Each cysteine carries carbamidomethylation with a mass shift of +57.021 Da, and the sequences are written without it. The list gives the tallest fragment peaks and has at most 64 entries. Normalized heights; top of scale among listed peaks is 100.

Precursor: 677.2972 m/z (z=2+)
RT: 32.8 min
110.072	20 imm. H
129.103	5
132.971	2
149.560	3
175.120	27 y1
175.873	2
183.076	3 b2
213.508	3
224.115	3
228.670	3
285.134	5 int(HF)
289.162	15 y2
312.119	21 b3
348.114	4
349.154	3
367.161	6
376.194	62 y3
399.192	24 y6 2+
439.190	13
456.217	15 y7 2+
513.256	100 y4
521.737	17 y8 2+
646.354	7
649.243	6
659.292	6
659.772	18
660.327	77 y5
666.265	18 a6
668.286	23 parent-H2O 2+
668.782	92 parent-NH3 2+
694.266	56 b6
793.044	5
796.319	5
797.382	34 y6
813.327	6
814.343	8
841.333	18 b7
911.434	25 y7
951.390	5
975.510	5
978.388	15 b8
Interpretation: [Gln->pyro-Glu]-QAEMNHFHSNR - 99%
PTMs: cyclisation to pyroglutamate on the N-terminus
Chemical formula: C56H80N20O18S
Calculated monoisotopic mass: 1352.5680 Da
Mass error: +8.7 ppm
Share of listed intensity explained: 85%
Bond coverage: 9 of 10
Protein: Sorting nexin-9 (SNX9, Q9Y5X1)
Organism: Homo sapiens
Neutral mass: 1352.580 Da

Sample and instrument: In terms of species, the sample is from Homo sapiens. The peptide ions were fragmented by HCD.